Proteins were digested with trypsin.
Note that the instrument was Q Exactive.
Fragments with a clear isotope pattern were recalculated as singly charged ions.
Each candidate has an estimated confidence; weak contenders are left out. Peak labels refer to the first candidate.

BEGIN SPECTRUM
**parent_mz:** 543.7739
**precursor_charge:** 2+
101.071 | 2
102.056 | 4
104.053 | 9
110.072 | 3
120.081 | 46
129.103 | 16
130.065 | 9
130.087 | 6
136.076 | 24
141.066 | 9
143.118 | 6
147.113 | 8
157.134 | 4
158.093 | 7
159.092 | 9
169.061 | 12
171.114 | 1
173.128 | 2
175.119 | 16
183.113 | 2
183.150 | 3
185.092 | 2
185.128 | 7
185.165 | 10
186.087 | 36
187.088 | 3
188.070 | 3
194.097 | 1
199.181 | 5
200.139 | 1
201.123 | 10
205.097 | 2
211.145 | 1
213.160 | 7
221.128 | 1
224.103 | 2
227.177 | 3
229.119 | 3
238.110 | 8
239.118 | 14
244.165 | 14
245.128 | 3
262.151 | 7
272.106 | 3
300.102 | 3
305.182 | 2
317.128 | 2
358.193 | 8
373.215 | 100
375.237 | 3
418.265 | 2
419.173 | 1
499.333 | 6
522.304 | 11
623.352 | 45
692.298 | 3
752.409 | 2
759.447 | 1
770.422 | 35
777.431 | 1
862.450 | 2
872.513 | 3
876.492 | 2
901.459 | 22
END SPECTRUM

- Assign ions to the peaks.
  175.119,y1 +R
262.151,y2 +S
375.237,y3 +I
522.304,y4 +F
623.352,y5 +T
770.422,y6 +F
901.459,y7 +M
186.087,b2 +AN
317.128,b3 +M
245.128,y2-NH3
752.409,y6-H2O
169.061,b2-NH3
300.102,b3-NH3
158.093,a2
173.128,IS-CO internal
183.113,IS-H2O internal
201.123,IS internal
104.053,imm M
120.081,imm F

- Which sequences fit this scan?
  {"ANMFTFISR": 0.99}

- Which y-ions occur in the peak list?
  y1, y2, y3, y4, y5, y6 and y7.

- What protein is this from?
  Esag10 (BES15S01, G1CRN1), residues 442 to 450 (other genes whose proteins hold it: 3).